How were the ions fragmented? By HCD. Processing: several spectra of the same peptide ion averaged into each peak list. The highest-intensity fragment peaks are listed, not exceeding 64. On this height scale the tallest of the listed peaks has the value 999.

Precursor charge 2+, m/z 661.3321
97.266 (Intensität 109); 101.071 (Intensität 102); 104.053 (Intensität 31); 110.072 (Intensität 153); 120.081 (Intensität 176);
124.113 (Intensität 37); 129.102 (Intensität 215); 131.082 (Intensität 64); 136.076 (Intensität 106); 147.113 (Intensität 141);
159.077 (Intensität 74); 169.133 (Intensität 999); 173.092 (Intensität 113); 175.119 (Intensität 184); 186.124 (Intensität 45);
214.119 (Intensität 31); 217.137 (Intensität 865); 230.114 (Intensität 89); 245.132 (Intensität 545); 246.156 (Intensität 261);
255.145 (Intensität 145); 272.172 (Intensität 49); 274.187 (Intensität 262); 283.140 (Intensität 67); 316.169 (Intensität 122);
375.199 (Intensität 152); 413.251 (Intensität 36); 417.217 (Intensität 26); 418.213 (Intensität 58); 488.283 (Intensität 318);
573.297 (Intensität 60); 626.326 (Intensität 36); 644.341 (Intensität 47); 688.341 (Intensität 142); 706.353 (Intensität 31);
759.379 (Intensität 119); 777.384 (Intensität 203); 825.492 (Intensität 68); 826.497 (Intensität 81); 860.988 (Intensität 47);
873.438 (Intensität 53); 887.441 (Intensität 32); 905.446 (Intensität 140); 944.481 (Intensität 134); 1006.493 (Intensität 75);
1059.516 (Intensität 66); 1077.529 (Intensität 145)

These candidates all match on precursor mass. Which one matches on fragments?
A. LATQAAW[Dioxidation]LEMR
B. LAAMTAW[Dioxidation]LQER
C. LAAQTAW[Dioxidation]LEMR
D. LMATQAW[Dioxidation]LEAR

The answer is D. Looking at matched b and y ions, we get 2 for A, 2 for B, 2 for C and 12 for D.

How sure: high, 99%
Assigned peaks: 101.071 imm(Q), 104.053 imm(M), 173.092 internal AT, 175.119 y1, 217.137 a2, 230.114 internal TQ, 245.132 b2, 246.156 y2, 316.169 b3, 375.199 y3, 417.217 b4, 488.283 y4, 688.341 y5-H2O, 706.353 y5, 759.379 y6-H2O, 777.384 y6, 887.441 y7-H2O, 905.446 y7, 1006.493 y8, 1077.529 y9